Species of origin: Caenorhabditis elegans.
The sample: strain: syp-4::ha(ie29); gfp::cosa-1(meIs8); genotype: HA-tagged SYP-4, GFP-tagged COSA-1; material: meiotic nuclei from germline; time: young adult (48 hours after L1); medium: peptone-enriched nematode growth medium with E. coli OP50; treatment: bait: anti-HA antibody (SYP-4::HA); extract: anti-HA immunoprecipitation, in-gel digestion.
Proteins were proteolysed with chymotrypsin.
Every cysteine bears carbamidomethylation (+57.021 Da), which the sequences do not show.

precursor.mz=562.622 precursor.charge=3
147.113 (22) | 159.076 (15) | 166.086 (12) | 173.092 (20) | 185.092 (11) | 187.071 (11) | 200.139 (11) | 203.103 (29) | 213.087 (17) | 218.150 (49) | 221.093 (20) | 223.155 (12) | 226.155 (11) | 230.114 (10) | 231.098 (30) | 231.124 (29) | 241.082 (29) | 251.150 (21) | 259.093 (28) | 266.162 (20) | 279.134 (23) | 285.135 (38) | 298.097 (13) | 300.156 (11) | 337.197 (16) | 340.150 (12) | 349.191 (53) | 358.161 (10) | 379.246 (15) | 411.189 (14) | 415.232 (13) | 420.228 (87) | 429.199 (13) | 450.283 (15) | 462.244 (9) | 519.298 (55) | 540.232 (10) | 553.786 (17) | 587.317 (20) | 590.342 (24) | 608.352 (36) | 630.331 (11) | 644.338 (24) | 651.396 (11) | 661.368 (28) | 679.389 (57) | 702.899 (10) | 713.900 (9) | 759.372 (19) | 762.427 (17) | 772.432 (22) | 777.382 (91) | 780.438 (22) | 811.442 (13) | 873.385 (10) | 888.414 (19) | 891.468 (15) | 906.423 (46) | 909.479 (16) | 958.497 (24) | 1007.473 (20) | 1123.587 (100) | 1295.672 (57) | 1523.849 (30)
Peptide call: KHLASAATEEEVAMAK
Estimated confidence: almost certain
Elemental formula: C71H120N20O25S
Theoretical neutral mass: 1684.8454 Da
Share of listed intensity explained: 62%
Bond coverage: 12 of 15
Protein: Cytochrome b-c1 complex subunit 1, mitochondrial (ucr-1, P98080)
Protein positions: 368-383
Protein's organism: Caenorhabditis elegans
Neutral mass: 1684.844 Da
Cleavage: one end was not made by the enzyme
Peak identities: 147.113 [y1]; 218.150 [y2]; 349.191 [y3]; 420.228 [y4]; 519.298 [y5]; 777.382 [y7]; 906.423 [y8]; 1007.473 [y9]; 266.162 [b2]; 379.246 [b3]; 450.283 [b4]; 608.352 [b6]; 679.389 [b7]; 780.438 [b8]; 909.479 [b9]; 200.139 [y2-H2O]; 630.331 [y6-H2O]; 759.372 [y7-H2O]; 888.414 [y8-H2O]; 590.342 [b6-H2O]; 762.427 [b8-H2O]; 891.468 [b9-H2O]; 651.396 [a7]; 159.076 [internal AS]; 173.092 [internal AT]; 203.103 [internal TE-CO]; 213.087 [internal TE-H2O]; 223.155 [internal HL-CO]; 230.114 [internal ASA]; 231.098 [internal TE]; 241.082 [internal EE-H2O]; 251.150 [internal HL]; 259.093 [internal EE]; 300.156 [internal EVA]; 340.150 [internal EEV-H2O]; 358.161 [internal EEV]; 429.199 [internal EEVA]